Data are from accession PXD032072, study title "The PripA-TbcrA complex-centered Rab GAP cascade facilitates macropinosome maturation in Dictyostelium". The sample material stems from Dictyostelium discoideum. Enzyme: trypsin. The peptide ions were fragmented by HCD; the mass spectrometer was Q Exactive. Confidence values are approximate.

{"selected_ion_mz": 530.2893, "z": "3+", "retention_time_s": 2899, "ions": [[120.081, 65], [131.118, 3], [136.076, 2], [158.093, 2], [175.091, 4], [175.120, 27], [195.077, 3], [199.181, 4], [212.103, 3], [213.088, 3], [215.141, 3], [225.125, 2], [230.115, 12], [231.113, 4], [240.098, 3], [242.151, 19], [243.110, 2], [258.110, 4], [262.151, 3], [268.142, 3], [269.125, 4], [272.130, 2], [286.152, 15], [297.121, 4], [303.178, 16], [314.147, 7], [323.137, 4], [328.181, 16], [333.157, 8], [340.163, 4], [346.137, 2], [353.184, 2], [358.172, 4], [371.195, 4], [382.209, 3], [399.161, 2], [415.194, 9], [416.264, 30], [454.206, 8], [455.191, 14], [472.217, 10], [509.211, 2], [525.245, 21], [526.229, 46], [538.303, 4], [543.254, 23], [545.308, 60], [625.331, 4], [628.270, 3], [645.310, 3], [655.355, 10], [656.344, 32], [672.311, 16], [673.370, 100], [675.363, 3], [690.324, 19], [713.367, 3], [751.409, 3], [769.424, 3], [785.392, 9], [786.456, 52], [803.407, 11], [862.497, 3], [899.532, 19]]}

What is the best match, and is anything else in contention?
1. QTQNAFLLQEIQR | 99%

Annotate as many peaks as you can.
y1 175.120
y2 303.178
y3 416.264
y4 545.308
y5 673.370
y6 786.456
y7 899.532
b2 230.115
b3 358.172
b4 472.217
b5 543.254
b6 690.324
b7 803.407
y1-NH3 158.093
y2-NH3 286.152
y5-H2O 655.355
y5-NH3 656.344
y5-H2O++ 328.181
y6-NH3 769.424
b2-H2O 212.103
b2-NH3 213.088
b3-H2O 340.163
b4-H2O 454.206
b4-NH3 455.191
b5-H2O 525.245
b5-NH3 526.229
b6-H2O 672.311
b7-H2O 785.392
internal QE-H2O 240.098
internal LQ 242.151
internal QN 243.110
internal QE 258.110
internal QNA 314.147
internal NAF 333.157
internal LQE-H2O 353.184
internal LQE 371.195
internal TQNA 415.194
immonium F 120.081

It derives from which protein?
PH domain-containing protein DDB_G0275795 (DDB_G0275795, Q1ZXL0), residues 685 to 697.

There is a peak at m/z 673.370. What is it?
m/z 673.370 corresponds to y5, i.e. the last 5 residues (QEIQR), charge 1+.

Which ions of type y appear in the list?
y1, y2, y3, y4, y5, y6 and y7.

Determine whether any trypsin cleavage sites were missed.
Missed sites: 0.